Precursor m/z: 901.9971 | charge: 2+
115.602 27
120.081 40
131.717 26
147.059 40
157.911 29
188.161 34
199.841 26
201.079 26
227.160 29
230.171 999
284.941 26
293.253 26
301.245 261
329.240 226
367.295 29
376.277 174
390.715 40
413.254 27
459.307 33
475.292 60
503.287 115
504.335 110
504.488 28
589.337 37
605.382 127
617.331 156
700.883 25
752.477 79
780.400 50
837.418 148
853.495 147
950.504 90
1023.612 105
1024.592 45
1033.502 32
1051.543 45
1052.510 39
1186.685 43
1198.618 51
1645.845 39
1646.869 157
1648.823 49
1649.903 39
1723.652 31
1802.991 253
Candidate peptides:
  (tmt)-VC(pam)NYGLTFTQK(tmt) | 99%
Chemical formula: C76[13C]8H133N17[15N]2O22S | Monoisotopic mass: 1801.9802 Da | Mass error: -0.3 ppm | Matched intensity: 77% | Source protein: Non-selective voltage-gated ion channel VDAC3 (Vdac3, Q60931) | Residues: 64-74 | Taxon: Mus musculus
Interpreted peaks: 230.171 cleaved tag; 301.245 a1; 1802.991 prec; 329.240 b1; 376.277 y1; 617.331 b3; 837.418 b5; 853.495 y5; 605.382 y3; 503.287 b2; 504.335 y2; 1023.612 y7; 950.504 b6; 475.292 a2; 1198.618 b8; 780.400 b4; 1051.543 b7; 1186.685 y8; 120.081 imm. F; 589.337 a3

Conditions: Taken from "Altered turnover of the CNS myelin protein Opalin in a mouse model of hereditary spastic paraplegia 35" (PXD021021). The sample is from Mus musculus. Sample conditions: material: brain myelin; mixed conditions: wild type and FA2H knockout at 6, 13 and 17 months. Protease for the digest: trypsin. The data come from LTQ Orbitrap Velos. The peak lists were processed by MaxQuant, which moves fragments of known charge to their 1+ m/z.